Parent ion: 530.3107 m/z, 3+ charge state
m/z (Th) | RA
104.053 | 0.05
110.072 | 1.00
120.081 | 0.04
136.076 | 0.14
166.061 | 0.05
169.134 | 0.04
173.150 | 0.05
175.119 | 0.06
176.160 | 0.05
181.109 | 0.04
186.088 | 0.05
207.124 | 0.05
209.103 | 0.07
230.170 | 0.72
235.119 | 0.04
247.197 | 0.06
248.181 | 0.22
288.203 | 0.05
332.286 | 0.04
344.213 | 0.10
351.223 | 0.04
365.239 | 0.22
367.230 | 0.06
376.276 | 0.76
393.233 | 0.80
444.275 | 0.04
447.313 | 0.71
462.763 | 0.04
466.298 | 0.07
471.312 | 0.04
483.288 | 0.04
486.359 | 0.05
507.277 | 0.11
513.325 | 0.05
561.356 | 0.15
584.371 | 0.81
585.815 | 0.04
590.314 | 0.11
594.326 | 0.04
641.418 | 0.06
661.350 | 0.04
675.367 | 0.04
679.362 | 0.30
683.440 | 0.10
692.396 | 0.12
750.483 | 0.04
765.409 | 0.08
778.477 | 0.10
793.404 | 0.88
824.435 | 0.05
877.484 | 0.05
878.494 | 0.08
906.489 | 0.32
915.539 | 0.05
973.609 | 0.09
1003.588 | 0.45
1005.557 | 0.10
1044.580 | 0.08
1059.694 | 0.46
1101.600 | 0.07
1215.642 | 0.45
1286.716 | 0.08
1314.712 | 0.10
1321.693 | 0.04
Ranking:
  [+229.1629]-NYTANLVHAK[+229.1629], secure
PTMs: a TMT 6/10/11-plex tag on the N-terminus and a TMT 6/10/11-plex tag on K10
Precursor mass error: -2.3 ppm
Explained intensity: 58%
Bond coverage: 8 of 9
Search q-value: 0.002
Species: Staphylococcus aureus
Neutral mass: 1587.910 Da
Matched peaks: 110.072 (immonium H) | 136.076 (immonium Y) | 181.109 (internal HA-CO) | 186.088 (internal AN) | 209.103 (internal HA) | 230.170 (intact tag) | 344.213 (b1) | 376.276 (y1) | 447.313 (y2) | 507.277 (b2) | 584.371 (y3) | 590.314 (b3-H2O) | 661.350 (b4-H2O) | 679.362 (b4) | 683.440 (y4) | 765.409 (a5) | 793.404 (b5) | 878.494 (a6) | 906.489 (b6) | 1005.557 (b7)

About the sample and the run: Species of origin: Staphylococcus aureus. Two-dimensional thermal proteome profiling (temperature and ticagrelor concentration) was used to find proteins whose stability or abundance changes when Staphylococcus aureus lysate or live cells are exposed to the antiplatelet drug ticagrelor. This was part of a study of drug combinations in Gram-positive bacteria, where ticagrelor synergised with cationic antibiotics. The proteins had been digested by trypsin. Tandem mass spectra were obtained on Q Exactive.